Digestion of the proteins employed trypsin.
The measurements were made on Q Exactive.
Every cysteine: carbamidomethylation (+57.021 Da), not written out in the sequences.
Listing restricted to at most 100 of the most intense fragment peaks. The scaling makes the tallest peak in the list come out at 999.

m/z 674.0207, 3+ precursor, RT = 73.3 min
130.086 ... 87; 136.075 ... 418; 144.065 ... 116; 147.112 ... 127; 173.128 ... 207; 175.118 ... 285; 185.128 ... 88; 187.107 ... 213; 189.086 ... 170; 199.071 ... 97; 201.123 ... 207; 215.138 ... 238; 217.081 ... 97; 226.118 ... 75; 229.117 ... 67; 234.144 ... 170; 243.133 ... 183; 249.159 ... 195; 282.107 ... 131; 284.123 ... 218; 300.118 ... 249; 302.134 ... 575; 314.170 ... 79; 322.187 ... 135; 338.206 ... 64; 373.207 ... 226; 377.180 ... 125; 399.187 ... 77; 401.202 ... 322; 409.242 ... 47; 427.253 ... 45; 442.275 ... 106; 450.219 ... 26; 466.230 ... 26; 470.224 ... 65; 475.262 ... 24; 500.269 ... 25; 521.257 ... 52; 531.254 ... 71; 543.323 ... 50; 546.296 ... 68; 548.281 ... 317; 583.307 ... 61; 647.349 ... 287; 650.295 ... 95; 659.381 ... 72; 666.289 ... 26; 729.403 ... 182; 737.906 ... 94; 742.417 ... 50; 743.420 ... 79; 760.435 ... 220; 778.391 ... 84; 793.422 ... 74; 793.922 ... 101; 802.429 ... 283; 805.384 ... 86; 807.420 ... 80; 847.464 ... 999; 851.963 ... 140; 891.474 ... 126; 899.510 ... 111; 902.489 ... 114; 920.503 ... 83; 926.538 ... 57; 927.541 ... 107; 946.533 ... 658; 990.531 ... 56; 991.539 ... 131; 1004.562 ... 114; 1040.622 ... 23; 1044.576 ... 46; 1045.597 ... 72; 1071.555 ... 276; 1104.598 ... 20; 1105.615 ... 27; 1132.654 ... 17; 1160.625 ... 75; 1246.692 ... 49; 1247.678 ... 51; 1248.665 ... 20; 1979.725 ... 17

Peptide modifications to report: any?
No modifications to list.

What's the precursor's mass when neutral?
Subtract 1.00728 from the m/z and multiply the result by 3: 2019.040 Da.

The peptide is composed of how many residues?
It contains 18 residues.

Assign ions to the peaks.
{"147.112": "y1", "234.144": "y2", "450.219": "y4", "521.257": "y5", "650.295": "y6", "778.391": "y7", "891.474": "y8", "1004.562": "y9", "1132.654": "y10", "1246.692": "y11", "737.906": "y13^2+", "802.429": "y14^2+", "851.963": "y15^2+", "902.489": "y16^2+", "217.081": "b2", "130.086": "y1-NH3", "793.422": "y14-H2O^2+", "793.922": "y14-NH3^2+", "199.071": "b2-H2O", "300.118": "b3-H2O", "399.187": "b4-H2O", "189.086": "a2"}

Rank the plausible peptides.
DTTVEEVNKILKEASESK
Confidence: very high

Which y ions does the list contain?
y1, y2, y4, y5, y6, y7, y8, y9, y10, y11, y13, y14, y15 and y16.

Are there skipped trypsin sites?
The missed-cleavage count is 2, with no cut after K9 and K12.